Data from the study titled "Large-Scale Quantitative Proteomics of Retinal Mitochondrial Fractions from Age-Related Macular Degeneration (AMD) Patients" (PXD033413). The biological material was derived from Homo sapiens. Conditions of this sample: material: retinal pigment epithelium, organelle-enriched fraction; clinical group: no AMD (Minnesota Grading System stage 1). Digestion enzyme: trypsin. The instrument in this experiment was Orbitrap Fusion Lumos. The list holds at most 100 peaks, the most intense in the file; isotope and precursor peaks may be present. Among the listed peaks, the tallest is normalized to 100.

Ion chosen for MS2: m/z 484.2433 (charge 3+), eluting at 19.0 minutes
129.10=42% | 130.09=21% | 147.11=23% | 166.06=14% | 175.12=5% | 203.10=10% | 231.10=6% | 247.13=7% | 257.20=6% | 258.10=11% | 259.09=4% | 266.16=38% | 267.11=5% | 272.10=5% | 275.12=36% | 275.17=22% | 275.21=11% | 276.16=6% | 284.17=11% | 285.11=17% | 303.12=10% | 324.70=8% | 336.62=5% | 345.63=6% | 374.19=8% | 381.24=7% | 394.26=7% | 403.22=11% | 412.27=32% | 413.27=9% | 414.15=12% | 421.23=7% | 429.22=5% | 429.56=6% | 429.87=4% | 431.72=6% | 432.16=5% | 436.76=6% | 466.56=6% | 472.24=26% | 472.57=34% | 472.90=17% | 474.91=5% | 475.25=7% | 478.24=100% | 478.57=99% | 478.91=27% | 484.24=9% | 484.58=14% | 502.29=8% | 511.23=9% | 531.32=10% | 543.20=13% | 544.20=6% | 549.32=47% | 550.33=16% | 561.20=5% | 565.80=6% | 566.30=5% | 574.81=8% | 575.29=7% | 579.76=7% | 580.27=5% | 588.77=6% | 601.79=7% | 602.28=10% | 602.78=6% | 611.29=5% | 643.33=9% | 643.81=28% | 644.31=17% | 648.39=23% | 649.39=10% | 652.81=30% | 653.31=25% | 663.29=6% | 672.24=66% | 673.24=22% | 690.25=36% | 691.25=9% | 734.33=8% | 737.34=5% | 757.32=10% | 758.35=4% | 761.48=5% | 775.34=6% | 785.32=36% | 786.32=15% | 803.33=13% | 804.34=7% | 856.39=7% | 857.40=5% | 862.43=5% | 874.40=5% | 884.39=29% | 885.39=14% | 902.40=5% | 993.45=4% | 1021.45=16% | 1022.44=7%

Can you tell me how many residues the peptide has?
Length: 11 residues.

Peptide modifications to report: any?
The answer is yes: formylation on the N-terminus.

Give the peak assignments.
147.11: y1, 275.21: y2, 412.27: y3, 549.32: y4, 275.17: y4^2, 648.39: y5, 324.70: y5^2, 381.24: y6^2, 574.81: y9^2, 643.33: y10^2, 429.22: y10^3, 166.06: b1, 303.12: b2, 432.16: b3, 561.20: b4, 690.25: b5, 345.63: b5^2, 803.33: b6, 902.40: b7, 652.81: b10^2, 129.10: y1-18, 130.09: y1-17, 257.20: y2-18, 394.26: y3-18, 531.32: y4-18, 436.76: y7-18^2, 565.80: y9-18^2, 285.11: b2-18, 414.15: b3-18, 543.20: b4-18, 272.10: b4-18^2, 672.24: b5-18, 336.62: b5-18^2, 785.32: b6-18, 884.39: b7-18, 1021.45: b8-18, 511.23: b8-18^2, 579.76: b9-18^2, 275.12: a2, 874.40: a7, 478.24: precursor-18^3, 484.24: precursor^3, 231.10: internal EE-28, 259.09: internal EE, 266.16: internal HK, 267.11: internal HE, 374.19: internal VHH, 403.22: internal HHK, 502.29: internal VHHK, 413.27: y3 isotope, 429.56: y10^3 isotope, 478.57: precursor-18^3 isotope, 478.91: precursor-18^3 2nd isotope, 484.58: precursor^3 isotope, 544.20: b4-18 isotope, 550.33: y4 isotope, 566.30: y9-18^2 isotope, 580.27: b9-18^2 isotope, 649.39: y5 isotope, 653.31: b10^2 isotope, 673.24: b5-18 isotope, 691.25: b5 isotope, 786.32: b6-18 isotope, 804.34: b6 isotope, 885.39: b7-18 isotope

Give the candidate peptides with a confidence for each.
(fo)-HHEEEIVHHKK
Est. probability: 0.90